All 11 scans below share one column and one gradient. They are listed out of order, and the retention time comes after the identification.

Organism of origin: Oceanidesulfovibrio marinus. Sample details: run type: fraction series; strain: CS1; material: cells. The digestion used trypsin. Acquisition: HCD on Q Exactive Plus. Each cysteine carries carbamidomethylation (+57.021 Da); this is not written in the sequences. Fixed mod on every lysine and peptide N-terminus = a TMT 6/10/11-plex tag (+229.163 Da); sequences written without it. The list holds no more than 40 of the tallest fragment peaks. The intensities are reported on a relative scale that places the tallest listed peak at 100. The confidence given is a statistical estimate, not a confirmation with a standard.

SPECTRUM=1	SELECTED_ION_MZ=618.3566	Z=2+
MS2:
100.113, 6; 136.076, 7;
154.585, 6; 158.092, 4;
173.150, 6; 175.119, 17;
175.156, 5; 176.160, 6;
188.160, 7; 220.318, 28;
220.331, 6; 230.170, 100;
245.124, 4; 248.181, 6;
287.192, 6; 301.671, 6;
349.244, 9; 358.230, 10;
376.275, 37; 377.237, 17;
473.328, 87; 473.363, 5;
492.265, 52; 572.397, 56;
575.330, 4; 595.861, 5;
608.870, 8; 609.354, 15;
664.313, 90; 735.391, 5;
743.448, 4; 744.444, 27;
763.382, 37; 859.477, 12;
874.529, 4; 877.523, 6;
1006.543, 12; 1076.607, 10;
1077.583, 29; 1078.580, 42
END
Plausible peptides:
  FDGDVPK: near certain
What each peak is:
230.170 intact tag
349.244 a1
376.275 y1
377.237 b1
473.328 y2
492.265 b2
572.397 y3
609.354 precursor-18^2
664.313 b4
735.391 a5
744.444 y5
763.382 b5
859.477 y6
RT (min): 28.6

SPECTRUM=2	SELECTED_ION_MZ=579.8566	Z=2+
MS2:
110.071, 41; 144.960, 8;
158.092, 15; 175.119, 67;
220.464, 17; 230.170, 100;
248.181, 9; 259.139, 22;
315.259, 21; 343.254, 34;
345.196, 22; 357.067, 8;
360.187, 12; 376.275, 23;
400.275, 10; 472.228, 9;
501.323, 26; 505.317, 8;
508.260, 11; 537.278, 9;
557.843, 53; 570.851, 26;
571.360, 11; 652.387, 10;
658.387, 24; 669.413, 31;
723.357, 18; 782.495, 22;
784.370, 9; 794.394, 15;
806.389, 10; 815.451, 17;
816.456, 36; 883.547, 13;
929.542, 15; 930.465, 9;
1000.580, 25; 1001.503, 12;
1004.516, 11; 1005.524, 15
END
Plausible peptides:
  LGTPALTTR: near certain
What each peak is:
158.092 y1-17
175.119 y1
230.170 intact tag
259.139 y2-17
315.259 a1
343.254 b1
360.187 y3-17
400.275 b2
501.323 b3
570.851 precursor-18^2
658.387 y6
669.413 b5
782.495 b6
816.456 y8
883.547 b7
RT (min): 27.7

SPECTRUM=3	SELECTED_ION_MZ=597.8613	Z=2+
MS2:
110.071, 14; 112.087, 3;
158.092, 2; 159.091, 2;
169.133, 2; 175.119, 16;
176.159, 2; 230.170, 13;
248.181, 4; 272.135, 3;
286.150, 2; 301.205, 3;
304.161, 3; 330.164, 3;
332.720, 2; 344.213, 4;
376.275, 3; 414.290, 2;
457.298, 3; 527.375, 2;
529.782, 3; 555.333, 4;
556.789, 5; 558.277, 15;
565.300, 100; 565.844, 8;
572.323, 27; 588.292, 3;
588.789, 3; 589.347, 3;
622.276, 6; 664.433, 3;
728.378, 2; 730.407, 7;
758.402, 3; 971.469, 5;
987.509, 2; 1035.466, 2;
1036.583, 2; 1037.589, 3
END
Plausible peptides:
  ALLHINER: near certain
What each peak is:
110.071 immonium H
112.087 immonium R-17
158.092 y1-17
175.119 y1
230.170 intact tag
286.150 y2-18
301.205 b1
304.161 y2
332.720 b4^2
414.290 b2
527.375 b3
589.347 precursor-17^2
664.433 b4
RT (min): 24.5

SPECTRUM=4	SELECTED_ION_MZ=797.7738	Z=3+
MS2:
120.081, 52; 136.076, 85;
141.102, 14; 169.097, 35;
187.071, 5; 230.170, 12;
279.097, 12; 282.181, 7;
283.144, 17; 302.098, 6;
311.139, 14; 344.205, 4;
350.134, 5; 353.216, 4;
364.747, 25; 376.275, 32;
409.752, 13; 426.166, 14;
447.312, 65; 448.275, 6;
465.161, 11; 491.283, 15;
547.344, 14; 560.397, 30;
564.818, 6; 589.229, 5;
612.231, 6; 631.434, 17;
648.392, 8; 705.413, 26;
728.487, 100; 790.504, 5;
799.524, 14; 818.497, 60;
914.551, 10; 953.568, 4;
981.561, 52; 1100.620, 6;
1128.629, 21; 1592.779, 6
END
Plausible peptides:
  FAVTGLYFYDADAPAIAK: near certain
What each peak is:
120.081 immonium F
136.076 immonium Y
141.102 int. AP-28
169.097 int. AP
187.071 int. DA
230.170 intact tag
279.097 int. YD
282.181 int. PAI
283.144 int. YF-28
302.098 int. DAD
311.139 int. YF
350.134 int. YDA
353.216 int. APAI
364.747 y5^2
376.275 y1
426.166 int. FYD
447.312 y2
448.275 b2
465.161 int. YDAD
547.344 b3
560.397 y3
589.229 int. YFYD
631.434 y4
648.392 b4
705.413 b5
728.487 y5
790.504 a6
799.524 y6
818.497 b6
914.551 y7
953.568 a7
981.561 b7
1100.620 y9
1128.629 b8
1592.779 b12
RT (min): 56.9

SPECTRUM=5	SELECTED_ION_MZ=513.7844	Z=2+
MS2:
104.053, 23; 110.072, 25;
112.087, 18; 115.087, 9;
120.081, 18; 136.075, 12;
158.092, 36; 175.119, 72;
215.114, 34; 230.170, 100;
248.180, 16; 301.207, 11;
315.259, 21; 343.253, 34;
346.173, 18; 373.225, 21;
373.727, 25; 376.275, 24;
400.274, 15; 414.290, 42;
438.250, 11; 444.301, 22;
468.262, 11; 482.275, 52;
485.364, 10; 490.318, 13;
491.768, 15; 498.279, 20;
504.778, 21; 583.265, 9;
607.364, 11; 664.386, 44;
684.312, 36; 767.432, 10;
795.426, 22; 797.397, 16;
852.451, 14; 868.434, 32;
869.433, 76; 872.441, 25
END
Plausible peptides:
  LTYGMGR: near certain
What each peak is:
104.053 immonium M
112.087 immonium R-17
136.075 immonium Y
158.092 y1-17
175.119 y1
215.114 y2-17
230.170 intact tag
315.259 a1
343.253 b1
444.301 b2
504.778 precursor-18^2
583.265 y5
607.364 b3
664.386 b4
684.312 y6
767.432 a5
795.426 b5
852.451 b6
RT (min): 24.7

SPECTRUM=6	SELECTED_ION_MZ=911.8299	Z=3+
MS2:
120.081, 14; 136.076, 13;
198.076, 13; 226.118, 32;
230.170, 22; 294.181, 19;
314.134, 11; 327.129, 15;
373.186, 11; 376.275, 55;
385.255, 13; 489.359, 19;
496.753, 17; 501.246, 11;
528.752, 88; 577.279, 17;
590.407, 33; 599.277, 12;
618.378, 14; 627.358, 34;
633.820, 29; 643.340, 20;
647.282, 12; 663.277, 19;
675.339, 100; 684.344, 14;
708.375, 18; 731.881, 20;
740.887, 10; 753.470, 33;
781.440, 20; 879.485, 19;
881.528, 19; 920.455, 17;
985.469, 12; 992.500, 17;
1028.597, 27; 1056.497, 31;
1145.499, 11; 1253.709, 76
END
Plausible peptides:
  IM[Oxidation]EQGHDPLTLPQFQYTLK: near certain
What each peak is:
120.081 immonium F
136.076 immonium Y
226.118 int. PQ
230.170 intact tag
373.186 int. PQF
376.275 y1
489.359 y2
501.246 int. PQFQ
528.752 b7^2
577.279 b8^2
590.407 y3
627.358 y8^2
633.820 b9^2
675.339 b10-18^2
684.344 b10^2
731.881 b11-18^2
740.887 b11^2
753.470 y4
881.528 y5
992.500 b7-64
1028.597 y6
1056.497 b7
1253.709 y8
RT (min): 48.5

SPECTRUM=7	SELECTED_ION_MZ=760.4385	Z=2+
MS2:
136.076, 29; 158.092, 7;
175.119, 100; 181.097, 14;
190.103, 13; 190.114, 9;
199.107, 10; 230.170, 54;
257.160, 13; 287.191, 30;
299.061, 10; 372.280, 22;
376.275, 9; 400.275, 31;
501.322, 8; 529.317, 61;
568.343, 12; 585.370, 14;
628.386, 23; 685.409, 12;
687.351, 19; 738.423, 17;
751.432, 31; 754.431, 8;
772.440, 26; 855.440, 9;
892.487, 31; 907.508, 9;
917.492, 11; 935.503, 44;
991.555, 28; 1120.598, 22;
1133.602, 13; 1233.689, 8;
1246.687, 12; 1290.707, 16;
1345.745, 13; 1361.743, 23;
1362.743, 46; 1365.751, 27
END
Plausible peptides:
  GIEVGSYPTLVR: near certain
What each peak is:
136.076 immonium Y
158.092 y1-17
175.119 y1
181.097 int. PT-18
199.107 int. PT
230.170 intact tag
257.160 y2-17
287.191 b1
372.280 a2
400.275 b2
501.322 a3
529.317 b3
568.343 y5-17
585.370 y5
628.386 b4
685.409 b5
751.432 precursor-18^2
754.431 b6-18
772.440 b6
892.487 y8
907.508 a7
917.492 b7-18
935.503 b7
991.555 y9
1120.598 y10
1133.602 b9
1233.689 y11
1246.687 b10
1345.745 b11
RT (min): 39.1

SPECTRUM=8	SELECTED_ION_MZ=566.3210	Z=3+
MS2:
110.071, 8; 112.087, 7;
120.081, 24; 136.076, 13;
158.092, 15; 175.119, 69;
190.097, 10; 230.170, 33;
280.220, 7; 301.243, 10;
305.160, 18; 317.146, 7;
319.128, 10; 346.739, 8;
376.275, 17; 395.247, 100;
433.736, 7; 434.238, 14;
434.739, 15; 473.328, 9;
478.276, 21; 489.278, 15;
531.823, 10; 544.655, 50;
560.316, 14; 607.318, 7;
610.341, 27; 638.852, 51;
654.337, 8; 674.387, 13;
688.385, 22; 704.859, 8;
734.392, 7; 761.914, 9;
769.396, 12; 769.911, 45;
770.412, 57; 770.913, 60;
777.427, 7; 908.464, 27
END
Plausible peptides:
  KSDMGLEGVFR: near certain
What each peak is:
112.087 immonium R-17
120.081 immonium F
158.092 y1-17
175.119 y1
230.170 intact tag
305.160 y2-17
395.247 b3^2
478.276 y4
489.278 b5^2
560.316 precursor-18^3
607.318 y5
610.341 b7^2
638.852 b8^2
688.385 b9^2
761.914 b10^2
777.427 y7
908.464 y8
RT (min): 35.1

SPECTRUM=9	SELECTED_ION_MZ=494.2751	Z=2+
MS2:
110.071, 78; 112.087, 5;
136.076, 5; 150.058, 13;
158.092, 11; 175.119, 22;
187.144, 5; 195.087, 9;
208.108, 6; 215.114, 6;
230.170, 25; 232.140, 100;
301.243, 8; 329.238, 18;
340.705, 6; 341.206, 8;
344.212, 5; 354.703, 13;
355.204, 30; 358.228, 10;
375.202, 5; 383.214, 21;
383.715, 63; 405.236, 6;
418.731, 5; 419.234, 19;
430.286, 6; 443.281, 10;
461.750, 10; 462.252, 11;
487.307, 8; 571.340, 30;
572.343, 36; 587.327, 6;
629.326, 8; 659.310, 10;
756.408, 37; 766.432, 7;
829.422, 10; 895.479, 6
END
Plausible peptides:
  VTGPGDGR: near certain
What each peak is:
112.087 immonium R-17
158.092 y1-17
175.119 y1
215.114 y2-17
230.170 intact tag
232.140 y2
301.243 a1
329.238 b1
430.286 b2
487.307 b3
659.310 y7
756.408 b6
RT (min): 10.0

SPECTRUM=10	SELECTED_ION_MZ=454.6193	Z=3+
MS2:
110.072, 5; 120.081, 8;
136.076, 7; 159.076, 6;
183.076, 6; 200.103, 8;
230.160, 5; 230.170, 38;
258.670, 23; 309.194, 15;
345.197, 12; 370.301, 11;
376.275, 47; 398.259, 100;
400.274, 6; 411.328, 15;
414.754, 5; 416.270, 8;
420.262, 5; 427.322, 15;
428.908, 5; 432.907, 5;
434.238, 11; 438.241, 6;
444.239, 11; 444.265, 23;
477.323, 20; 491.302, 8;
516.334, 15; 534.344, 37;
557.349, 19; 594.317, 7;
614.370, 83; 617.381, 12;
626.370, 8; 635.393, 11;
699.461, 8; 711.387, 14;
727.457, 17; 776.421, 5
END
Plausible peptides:
  DVLGLTGTK: near certain
What each peak is:
159.076 int. TG
230.160 y2-18^2
230.170 intact tag
258.670 y3-18^2
309.194 y4-18^2
345.197 b1
376.275 y1
416.270 a2
444.265 b2
477.323 y2
516.334 y3-18
534.344 y3
557.349 b3
614.370 b4
617.381 y4-18
635.393 y4
699.461 a5
727.457 b5
RT (min): 37.6

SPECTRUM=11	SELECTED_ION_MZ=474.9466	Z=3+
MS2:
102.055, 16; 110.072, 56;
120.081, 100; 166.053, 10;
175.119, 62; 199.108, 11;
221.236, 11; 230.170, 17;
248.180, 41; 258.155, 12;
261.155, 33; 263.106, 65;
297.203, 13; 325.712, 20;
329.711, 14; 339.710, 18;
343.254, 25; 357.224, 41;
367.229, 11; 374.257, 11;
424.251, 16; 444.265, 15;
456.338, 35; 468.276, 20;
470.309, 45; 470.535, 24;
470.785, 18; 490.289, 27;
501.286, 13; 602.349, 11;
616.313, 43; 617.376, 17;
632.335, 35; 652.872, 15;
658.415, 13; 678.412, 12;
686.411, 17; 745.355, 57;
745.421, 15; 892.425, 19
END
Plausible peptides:
  HTPLLGTLADR: near certain
What each peak is:
110.072 immonium H
175.119 y1
230.170 intact tag
339.710 b4^2
367.229 b1
468.276 b2
632.335 y6
678.412 b4
745.421 y7
RT (min): 29.2